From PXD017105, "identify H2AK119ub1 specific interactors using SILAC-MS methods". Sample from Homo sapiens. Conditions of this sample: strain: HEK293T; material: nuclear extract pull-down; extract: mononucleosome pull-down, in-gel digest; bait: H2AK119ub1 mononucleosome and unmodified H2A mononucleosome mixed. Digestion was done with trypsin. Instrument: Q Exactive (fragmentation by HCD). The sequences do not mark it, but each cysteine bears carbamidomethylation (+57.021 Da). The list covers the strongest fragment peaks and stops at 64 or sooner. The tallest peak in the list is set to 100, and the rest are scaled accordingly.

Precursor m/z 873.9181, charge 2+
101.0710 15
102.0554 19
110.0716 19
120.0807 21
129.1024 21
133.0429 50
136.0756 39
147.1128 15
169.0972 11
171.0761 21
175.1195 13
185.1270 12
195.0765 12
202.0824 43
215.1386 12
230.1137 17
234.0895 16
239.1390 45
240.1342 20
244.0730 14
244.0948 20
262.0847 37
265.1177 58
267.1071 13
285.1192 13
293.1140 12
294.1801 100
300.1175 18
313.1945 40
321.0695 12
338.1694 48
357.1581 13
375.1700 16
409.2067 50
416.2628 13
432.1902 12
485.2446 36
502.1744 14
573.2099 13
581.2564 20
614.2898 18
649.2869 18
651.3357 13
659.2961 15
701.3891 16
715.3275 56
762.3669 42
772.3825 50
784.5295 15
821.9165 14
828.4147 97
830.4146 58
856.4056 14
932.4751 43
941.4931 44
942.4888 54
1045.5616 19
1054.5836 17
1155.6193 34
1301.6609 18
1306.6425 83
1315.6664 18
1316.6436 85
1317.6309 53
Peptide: NSTECTLILTEGDSAK(+8), probability 99%
Chemical formula: C64[13C]6H119N17[15N]2O30S
Calculated mass: 1745.8233 Da
Error: -0.9 ppm
Bonds covered: 10 of 15
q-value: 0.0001
Precursor neutral mass: 1745.822 Da
Residues whose order the peaks leave open: N1-S2, T3-E4, G12-D13, S14-K16
Assigned peaks: {"y3": 313.1945, "y5": 485.2446, "y6": 614.2898, "y7": 715.3275, "y8": 828.4147, "y9": 941.4931, "y10": 1054.5836, "y11": 1155.6193, "y12": 1315.6664, "b2": 202.0824, "b3-H2O": 285.1192, "int. CTL-H2O": 357.1581, "int. CTL": 375.1700, "immonium E": 102.0554, "immonium C(cam)": 133.0429}